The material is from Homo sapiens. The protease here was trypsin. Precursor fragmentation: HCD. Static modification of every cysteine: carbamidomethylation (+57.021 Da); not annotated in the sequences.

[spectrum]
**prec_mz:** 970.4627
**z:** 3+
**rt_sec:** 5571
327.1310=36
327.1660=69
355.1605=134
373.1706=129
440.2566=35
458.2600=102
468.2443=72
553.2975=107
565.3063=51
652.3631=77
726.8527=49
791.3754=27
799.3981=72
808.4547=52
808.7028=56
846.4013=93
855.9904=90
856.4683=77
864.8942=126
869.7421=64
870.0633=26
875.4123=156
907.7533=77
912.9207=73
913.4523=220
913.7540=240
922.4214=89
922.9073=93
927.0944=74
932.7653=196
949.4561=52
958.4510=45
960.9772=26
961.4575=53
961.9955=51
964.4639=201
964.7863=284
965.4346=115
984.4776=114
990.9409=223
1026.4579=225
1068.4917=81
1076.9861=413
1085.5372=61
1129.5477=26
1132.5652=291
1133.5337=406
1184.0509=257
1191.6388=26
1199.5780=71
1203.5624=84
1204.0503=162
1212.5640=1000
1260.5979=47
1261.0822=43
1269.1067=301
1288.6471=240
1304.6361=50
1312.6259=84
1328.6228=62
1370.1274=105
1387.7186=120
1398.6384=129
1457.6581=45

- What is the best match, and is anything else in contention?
  LGN(deam)SIGTLTAHDRDEENTANSFLNYR 99%

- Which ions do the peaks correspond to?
  y21²⁺ (1212.56), y18²⁺ (1076.99), y19²⁺ (1133.53), y22²⁺ (1269.11), prec-NH3³⁺ (964.79), y20²⁺ (1184.05), y24³⁺ (913.75), y17²⁺ (1026.46), y16²⁺ (990.94), y7 (913.45), prec-H2O³⁺ (964.46), y25³⁺ (932.77), y21-NH3²⁺ (1204.05), y23³⁺ (875.41), b4-H2O (355.16), b4 (373.17), y25²⁺ (1398.64), y14²⁺ (864.89), y8 (984.48), y24²⁺ (1370.13), y15²⁺ (922.42), y21-H2O²⁺ (1203.56), y23²⁺ (1312.63), y9-NH3 (1068.49), b17²⁺ (912.92), y6 (799.40), b5-H2O (468.24), y10 (1199.58), y11 (1328.62), y9 (1085.54), y4 (565.31), b14²⁺ (726.85), y22-NH3²⁺ (1260.60), y12 (1457.66), b15²⁺ (791.38)